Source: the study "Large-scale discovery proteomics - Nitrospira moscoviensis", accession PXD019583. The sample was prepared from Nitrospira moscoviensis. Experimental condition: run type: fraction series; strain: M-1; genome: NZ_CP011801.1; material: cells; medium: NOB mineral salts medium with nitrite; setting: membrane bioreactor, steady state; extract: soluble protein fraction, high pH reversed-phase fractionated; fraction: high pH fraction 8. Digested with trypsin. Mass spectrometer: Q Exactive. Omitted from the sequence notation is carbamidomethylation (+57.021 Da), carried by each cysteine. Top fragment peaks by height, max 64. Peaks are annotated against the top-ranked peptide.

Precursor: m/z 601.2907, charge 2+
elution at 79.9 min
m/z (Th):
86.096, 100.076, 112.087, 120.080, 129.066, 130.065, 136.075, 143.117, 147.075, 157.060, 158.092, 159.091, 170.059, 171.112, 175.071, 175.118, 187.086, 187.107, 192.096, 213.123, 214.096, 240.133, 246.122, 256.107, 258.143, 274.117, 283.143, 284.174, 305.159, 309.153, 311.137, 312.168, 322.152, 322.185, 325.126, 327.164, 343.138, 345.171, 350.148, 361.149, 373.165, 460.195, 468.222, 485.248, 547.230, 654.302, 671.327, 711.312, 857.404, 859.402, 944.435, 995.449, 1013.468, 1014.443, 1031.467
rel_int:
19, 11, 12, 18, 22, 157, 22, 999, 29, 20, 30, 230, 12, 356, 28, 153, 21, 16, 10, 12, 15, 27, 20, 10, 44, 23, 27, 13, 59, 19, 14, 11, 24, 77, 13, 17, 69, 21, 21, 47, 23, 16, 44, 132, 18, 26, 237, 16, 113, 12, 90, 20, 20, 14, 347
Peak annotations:
  175.118 y1 +R
  322.185 y2 +F
  485.248 y3 +Y
  671.327 y4 +W
  857.404 y5 +W
  944.435 y6 +S
  1031.467 y7 +S
  171.112 b2 +AV
  258.143 b3 +S
  158.092 y1-17
  305.159 y2-17
  468.222 y3-17
  654.302 y4-17
  1014.443 y7-17
  240.133 b3-18
  327.164 b4-18
  143.117 a2
  147.075 internal SS-28
  157.060 internal SS-18
  175.071 internal SS
  187.107 internal VS
  246.122 internal SW-28
  256.107 internal SW-18
  274.117 internal SW
  283.143 internal YF-28
  311.137 internal YF
  322.152 internal WY-28
  343.138 internal SSW-18
  345.171 internal WW-28
  350.148 internal WY
  361.149 internal SSW
  373.165 internal WW
  460.195 internal SWW
  547.230 internal SSWW
  112.087 immonium R-17
  120.080 immonium F
  136.075 immonium Y
  159.091 immonium W
Top hit: AVSSWWYFR (0.99)
Mods: none
Monoisotopic mass: 1200.5716 Da
Precursor mass error: -4.0 ppm
Explained intensity: 90%
Bond coverage: 7 of 8
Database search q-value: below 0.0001
Order taken from the database: A1-V2